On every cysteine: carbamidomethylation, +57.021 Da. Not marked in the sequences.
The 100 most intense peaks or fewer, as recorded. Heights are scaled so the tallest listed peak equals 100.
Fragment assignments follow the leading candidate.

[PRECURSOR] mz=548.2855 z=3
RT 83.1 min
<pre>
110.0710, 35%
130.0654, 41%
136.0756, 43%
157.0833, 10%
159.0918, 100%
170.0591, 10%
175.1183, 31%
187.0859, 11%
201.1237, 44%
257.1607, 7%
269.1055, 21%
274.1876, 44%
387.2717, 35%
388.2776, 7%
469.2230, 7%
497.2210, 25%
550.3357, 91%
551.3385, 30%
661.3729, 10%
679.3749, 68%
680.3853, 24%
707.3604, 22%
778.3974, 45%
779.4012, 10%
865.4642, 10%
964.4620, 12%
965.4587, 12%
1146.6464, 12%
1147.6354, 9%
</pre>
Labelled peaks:
  175.1183 y1 +R
  274.1876 y2 +V
  387.2717 y3 +I
  550.3357 y4 +Y
  679.3749 y5 +E
  865.4642 y6 +W
  1146.6464 y9 +PLA
  497.2210 b4
  707.3604 b6 +PL
  778.3974 b7 +A
  964.4620 b8 +W
  257.1607 y2-NH3
  661.3729 y5-H2O
  201.1237 a2
  469.2230 a4
  269.1055 MH internal
  110.0710 immonium H
  136.0756 immonium Y
  159.0918 immonium W
  388.2776 y3 13C
  551.3385 y4 13C
  779.4012 b7 13C
  965.4587 b8 13C
Peptide call: DLMHPLAWEYIVR
Assignment confidence: secure
Mods: none; Monoisotopic mass: 1641.8337 Da; Precursor mass error: +0.6 ppm; Bond coverage: 8 of 12; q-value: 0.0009; Residues whose order the peaks leave open: D1-H4, P5-L6

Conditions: The digestion used trypsin. Recorded on Q Exactive Plus.